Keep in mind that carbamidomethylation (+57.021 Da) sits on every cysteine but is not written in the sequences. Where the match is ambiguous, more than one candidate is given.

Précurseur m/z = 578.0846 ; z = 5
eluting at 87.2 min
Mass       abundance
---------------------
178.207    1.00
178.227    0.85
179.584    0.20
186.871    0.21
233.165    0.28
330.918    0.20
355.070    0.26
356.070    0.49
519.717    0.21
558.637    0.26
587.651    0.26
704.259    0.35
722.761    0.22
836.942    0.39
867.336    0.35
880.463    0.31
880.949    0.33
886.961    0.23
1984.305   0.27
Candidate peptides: {"VHCCFYFISPFGHGLKPLDVAFM[Oxidation]K": "60%"}
Precursor neutral mass: 2885.387 Da
Fragment annotation: 704.259 b5, 836.942 y15++, 867.336 b6, 880.463 y16++

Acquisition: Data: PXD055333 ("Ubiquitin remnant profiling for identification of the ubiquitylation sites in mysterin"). The sample material stems from Homo sapiens. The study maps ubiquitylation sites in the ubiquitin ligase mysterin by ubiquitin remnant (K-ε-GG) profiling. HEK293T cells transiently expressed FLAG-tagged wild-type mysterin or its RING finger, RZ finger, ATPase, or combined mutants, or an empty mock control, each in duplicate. Sample details: strain: HEK293T; material: cells; genotype: mysterin RING finger and RZ finger mutant (H4014N/H4509A) overexpression; extract: K-ε-GG ubiquitin remnant peptide enrichment. Cleaved with trypsin. The spectra come from Orbitrap Fusion Lumos, and fragmentation was by HCD.